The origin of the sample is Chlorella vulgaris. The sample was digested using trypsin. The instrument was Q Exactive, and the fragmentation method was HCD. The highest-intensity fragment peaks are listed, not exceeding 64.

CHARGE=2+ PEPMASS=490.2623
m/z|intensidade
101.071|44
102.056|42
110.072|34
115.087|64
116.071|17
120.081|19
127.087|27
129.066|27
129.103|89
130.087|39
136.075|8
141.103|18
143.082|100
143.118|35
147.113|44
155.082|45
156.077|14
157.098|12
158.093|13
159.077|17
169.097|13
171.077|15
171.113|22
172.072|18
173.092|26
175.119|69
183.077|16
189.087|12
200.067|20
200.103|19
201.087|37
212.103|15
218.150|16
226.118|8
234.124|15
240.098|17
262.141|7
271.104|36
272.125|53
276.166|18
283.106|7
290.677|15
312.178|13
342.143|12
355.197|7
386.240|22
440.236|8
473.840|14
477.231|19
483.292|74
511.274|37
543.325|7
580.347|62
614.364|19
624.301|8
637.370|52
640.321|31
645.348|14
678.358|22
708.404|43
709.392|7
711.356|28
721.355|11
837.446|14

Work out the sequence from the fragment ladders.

The 2+ precursor at m/z 490.2623 corresponds to a neutral mass of 978.510 Da.

y series | from C-terminus | start H2O + H+ (19.018):
y1 147.113: +128.095 = K
y2 218.150: +71.037 = A
y4 386.240: +168.090 = possibly A + P (order not shown)
y5 483.292: +97.052 = P
y6 580.347: +97.055 = P
y7 637.370: +57.023 = G
y8 708.404: +71.034 = A
y9 837.446: +129.042 = E
Step from the final y ion to the whole peptide (MH+): 142.07 = perhaps A + A

b ladder, read from the N-terminal end, beginning with a proton (1.007):
b2 143.082: +142.075 = perhaps A + A
b3 272.125: +129.043 = E

The steps fix [142.075 Da]EAGPP[168.090 Da]AK, where a mass stands for residues that they leave open.

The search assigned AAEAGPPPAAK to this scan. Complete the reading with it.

Gap 142.075 -> AA (142.074)
Gap 168.090 -> PA (168.090)
Whole peptide: calculated 978.513 Da, measured 978.510.

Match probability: 0.99
Peak identities: 102.056 is immonium E | 115.087 is a2 | 129.103 is y1-H2O | 130.087 is y1-NH3 | 143.082 is b2 | 147.113 is y1 | 218.150 is y2 | 226.118 is internal AGP | 272.125 is b3 | 290.677 is y6^2 | 386.240 is y4 | 483.292 is y5 | 580.347 is y6 | 637.370 is y7 | 708.404 is y8 | 837.446 is y9